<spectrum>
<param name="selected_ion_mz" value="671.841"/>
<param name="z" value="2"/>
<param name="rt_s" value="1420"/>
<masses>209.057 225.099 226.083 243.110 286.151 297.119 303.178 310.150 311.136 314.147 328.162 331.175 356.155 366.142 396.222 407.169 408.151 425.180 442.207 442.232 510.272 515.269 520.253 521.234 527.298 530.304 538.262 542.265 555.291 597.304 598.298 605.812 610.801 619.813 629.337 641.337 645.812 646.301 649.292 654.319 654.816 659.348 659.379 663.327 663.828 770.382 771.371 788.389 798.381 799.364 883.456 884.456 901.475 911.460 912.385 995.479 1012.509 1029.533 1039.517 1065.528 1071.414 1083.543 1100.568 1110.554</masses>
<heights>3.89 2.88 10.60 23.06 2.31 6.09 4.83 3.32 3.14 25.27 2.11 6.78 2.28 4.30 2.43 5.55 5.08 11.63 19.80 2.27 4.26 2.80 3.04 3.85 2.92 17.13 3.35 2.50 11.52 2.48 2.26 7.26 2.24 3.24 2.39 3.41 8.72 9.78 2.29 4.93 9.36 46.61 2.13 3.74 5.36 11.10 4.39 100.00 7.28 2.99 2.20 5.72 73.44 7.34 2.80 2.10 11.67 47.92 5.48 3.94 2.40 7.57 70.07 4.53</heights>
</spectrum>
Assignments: 303.178 -> y2 | 530.304 -> y4 | 659.348 -> y5 | 788.389 -> y6 | 901.475 -> y7 | 1029.533 -> y8 | 515.269 -> y8^2+ | 1100.568 -> y9 | 243.110 -> b2 | 314.147 -> b3 | 442.207 -> b4 | 555.291 -> b5 | 641.337 -> y5-H2O | 770.382 -> y6-H2O | 771.371 -> y6-NH3 | 883.456 -> y7-H2O | 884.456 -> y7-NH3 | 442.232 -> y7-H2O^2+ | 1012.509 -> y8-NH3 | 1083.543 -> y9-NH3 | 605.812 -> y10-H2O^2+ | 225.099 -> b2-H2O | 226.083 -> b2-NH3 | 297.119 -> b3-NH3 | 425.180 -> b4-NH3 | 538.262 -> b5-NH3 | 286.151 -> a3 | 527.298 -> a5 | 663.327 -> precursor-NH3^2+ | 328.162 -> QAQ internal | 663.828 -> precursor-NH3^2+ isotope
Likeliest peptide: NQAQIEENLQR
Confidence in the match: very strong
Elemental formula: C54H91N19O21; Explained intensity: 80%; Bond coverage: 7 of 10; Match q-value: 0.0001; Protein: Uncharacterized protein (XAT740_LOCUS34932, A0A815M5B7); Position in protein: 63-73; Measured neutral mass: 1341.667 Da

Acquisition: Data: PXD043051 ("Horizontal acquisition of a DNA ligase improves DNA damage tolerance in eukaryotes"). organism=Adineta vaga. Sample conditions: material: whole animal soluble protein extract. enzyme=trypsin. Data were collected on timsTOF Pro.